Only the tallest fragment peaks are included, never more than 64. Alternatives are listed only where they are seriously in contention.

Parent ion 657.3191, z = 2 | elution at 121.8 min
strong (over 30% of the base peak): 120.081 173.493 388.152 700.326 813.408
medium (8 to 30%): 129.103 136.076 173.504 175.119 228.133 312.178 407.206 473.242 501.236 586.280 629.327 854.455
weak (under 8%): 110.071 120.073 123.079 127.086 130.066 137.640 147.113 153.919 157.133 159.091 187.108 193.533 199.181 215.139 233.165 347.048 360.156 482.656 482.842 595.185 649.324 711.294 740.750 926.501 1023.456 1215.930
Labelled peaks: 175.119 is y1 +R, 312.178 is y2 +H, 586.280 is y4 +C(+58.01)L, 700.326 is y5 +N, 813.408 is y6 +L, 407.206 is y6^2, 926.501 is y7 +L, 388.152 is b3 +(-17.03)-QEF, 501.236 is b4 +L, 360.156 is a3, 473.242 is a4, 228.133 is int LN, 110.071 is immonium H, 120.081 is immonium F
Top candidate: (-17.03)-QEFLLNC(+58.01)LHR (prob. 0.99)
Modified residues: cyclisation to pyroglutamate on the N-terminus and carboxymethylation on C7; Chemical formula: C58H88N16O17S; Mass error: +0.2 ppm; Explained intensity: 54%; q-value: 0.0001; Protein's organism: Homo sapiens

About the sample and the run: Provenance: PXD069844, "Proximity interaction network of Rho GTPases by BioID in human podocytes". Species of origin: Homo sapiens. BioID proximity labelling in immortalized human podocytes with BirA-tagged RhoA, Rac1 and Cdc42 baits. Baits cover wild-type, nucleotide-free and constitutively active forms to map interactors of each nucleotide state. Sample conditions: material: immortalized podocytes, streptavidin pulldown; treatment: BioID bait Rac1; genotype: nucleotide-free mutant. The proteins underwent trypsin digestion. Spectra from Orbitrap Fusion.